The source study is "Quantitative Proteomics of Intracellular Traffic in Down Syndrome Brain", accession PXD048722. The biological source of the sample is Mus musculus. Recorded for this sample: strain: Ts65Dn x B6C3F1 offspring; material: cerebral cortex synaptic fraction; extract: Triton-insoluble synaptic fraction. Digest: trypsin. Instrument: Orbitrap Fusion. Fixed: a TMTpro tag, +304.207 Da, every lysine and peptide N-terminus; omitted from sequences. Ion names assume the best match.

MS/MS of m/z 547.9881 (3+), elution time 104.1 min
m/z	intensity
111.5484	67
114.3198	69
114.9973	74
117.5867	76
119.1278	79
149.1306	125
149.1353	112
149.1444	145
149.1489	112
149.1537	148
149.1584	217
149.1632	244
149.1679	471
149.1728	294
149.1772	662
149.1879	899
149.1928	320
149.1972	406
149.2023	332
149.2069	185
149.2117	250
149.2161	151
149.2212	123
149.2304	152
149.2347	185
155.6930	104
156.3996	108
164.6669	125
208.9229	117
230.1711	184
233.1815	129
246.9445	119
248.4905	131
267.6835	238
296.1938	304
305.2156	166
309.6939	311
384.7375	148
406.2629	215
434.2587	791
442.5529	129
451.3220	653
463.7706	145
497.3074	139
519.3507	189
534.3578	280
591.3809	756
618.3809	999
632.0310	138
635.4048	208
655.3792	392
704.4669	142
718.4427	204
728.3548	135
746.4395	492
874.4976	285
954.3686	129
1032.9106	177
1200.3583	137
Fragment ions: 451.3220 y(1), 655.3792 y(3), 384.7375 y(4)²⁺, 434.2587 b(1), 618.3809 b(3), 746.4395 b(4), 874.4976 b(5), 534.3578 y(2)-CH4SO, 591.3809 y(3)-CH4SO, 704.4669 y(4)-CH4SO, 406.2629 a(1), 519.3507 a(2), 718.4427 a(4), 305.2156 cleaved tag
Peptide call: EIAQQLGM(ox)K
Probability correct: 0.99
Precursor error: +0.5 ppm; Intensity explained: 39%; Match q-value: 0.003; Source protein: NADH dehydrogenase [ubiquinone] 1 alpha subcomplex subunit 10, mitochondrial (Ndufa10, Q99LC3); Protein positions: 76-84; Organism: Mus musculus; Neutral mass: 1640.942 Da; Residues the ladder does not order: I2-A3, G7-M8